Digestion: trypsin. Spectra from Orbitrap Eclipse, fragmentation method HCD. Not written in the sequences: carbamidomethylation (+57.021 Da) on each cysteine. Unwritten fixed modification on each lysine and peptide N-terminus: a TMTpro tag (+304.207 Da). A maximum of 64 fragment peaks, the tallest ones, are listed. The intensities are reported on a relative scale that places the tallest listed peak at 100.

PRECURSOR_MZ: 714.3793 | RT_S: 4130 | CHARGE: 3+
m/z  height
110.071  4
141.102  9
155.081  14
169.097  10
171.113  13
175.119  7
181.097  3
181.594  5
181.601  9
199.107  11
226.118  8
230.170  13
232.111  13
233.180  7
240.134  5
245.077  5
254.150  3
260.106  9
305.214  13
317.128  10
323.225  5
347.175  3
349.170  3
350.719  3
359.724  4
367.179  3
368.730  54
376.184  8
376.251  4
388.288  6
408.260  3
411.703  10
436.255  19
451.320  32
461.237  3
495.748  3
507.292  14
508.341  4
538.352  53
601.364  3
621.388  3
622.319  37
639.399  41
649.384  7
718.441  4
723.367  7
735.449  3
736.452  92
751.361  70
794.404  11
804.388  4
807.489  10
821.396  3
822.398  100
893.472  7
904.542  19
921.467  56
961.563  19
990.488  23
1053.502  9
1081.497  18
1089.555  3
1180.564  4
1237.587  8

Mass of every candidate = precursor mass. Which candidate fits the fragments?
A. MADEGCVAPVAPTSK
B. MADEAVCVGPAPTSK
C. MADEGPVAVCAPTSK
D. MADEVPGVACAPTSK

Which one? B, MADEAVCVGPAPTSK. Matched b and y fragment ions: 10 for A, 17 for B, 10 for C and 10 for D.

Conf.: 99%
What each peak is:
  141.102 int PA-CO
  155.081 int GP
  169.097 int PA
  171.113 int AV
  181.097 int PT-H2O
  199.107 int PT
  226.118 int GPA
  232.111 int VC-CO
  245.077 int DE
  254.150 int VGP
  260.106 int VC
  305.214 whole tag
  317.128 int CVG
  359.724 y4-H2O^2
  368.730 y4^2
  408.260 a1
  436.255 b1
  451.320 y1
  507.292 b2
  538.352 y2
  621.388 y3-H2O
  622.319 b3
  639.399 y3
  718.441 y4-H2O
  723.367 a4
  736.452 y4
  751.361 b4
  794.404 a5
  804.388 b5-H2O
  807.489 y5
  822.398 b5
  893.472 a6
  904.542 y6
  921.467 b6
  961.563 y7
  1053.502 a7
  1081.497 b7
  1180.564 b8
  1237.587 b9